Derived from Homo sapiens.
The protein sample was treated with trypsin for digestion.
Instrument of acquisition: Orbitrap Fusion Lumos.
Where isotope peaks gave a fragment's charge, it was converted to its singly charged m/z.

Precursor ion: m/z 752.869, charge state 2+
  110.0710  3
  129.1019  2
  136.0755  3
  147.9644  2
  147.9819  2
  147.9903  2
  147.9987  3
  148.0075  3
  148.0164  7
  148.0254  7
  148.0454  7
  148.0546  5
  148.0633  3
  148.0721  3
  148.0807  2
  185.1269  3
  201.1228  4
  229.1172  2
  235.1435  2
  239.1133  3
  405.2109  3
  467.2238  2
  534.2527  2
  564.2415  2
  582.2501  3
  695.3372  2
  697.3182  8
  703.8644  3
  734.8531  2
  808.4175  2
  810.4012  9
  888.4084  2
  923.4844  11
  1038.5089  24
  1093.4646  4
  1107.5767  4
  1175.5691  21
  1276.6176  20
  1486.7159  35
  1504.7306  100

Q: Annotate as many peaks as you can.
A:
185.1269  y1 +R(+10.01)
405.2109  y3 +GY
534.2527  y4 +E
697.3182  y5 +Y
810.4012  y6 +L
923.4844  y7 +L
1038.5089  y8 +D
1175.5691  y9 +H
1276.6176  y10 +T
229.1172  b2 +EV
467.2238  b4 +TH
582.2501  b5 +D
695.3372  b6 +L
808.4175  b7 +L
564.2415  b5-H2O
201.1228  a2
1504.7306  prec
110.0710  H immonium
136.0755  Y immonium

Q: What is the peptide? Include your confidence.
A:
1) EVTHDLLYEGYR(+10.01), 99%